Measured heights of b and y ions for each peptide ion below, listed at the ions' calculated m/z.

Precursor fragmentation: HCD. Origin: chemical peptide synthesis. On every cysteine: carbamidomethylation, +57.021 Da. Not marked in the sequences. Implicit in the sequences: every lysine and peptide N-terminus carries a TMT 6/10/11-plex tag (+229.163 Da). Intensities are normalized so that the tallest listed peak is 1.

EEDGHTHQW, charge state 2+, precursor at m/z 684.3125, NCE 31
333.156 <0.16> (y2); 359.213 <0.05> (b1);
399.185 <0.08> (b5^2+); 449.709 <0.13> (b6^2+);
470.215 <0.29> (y3); 488.255 <0.05> (b2);
518.238 <0.57> (b7^2+); 571.262 <0.11> (y4);
582.268 <1.00> (b8^2+); 603.282 <0.43> (b3);
660.304 <0.17> (b4); 765.343 <0.12> (y6);
797.363 <0.52> (b5); 898.410 <0.61> (b6);
1009.412 <0.07> (y8); 1035.469 <0.35> (b7)

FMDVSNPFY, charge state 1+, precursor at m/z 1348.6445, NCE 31
329.150 <0.02> (y2); 377.239 <0.14> (b1);
426.202 <0.06> (y3); 508.279 <0.12> (b2);
540.245 <0.01> (y4); 623.306 <1.00> (b3);
722.374 <0.36> (b4); 809.406 <0.42> (b5);
923.449 <0.71> (b6); 1020.502 <0.11> (b7);
1167.571 <0.09> (b8)

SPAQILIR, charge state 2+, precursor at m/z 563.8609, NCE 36
175.119 <0.79> (y1); 288.203 <0.08> (y2);
317.202 <0.59> (b1); 401.287 <0.08> (y3);
405.763 <0.04> (y7^2+); 485.292 <0.17> (b3);
514.371 <0.05> (y4); 613.351 <0.89> (b4);
642.430 <0.07> (y5); 713.467 <0.07> (y6);
726.435 <0.72> (b5); 810.520 <1.00> (y7);
839.519 <0.58> (b6); 952.603 <0.19> (b7)

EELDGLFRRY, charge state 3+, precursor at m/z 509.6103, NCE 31
338.182 <0.01> (y2); 359.213 <0.03> (b1);
406.232 <1.00> (y6^2+); 488.255 <0.14> (b2);
520.288 <0.05> (y8^2+); 584.809 <0.02> (y9^2+);
595.324 <0.02> (b8^2+); 601.339 <0.05> (b3);
716.366 <0.31> (b4); 773.388 <0.07> (b5);
886.472 <0.01> (b6)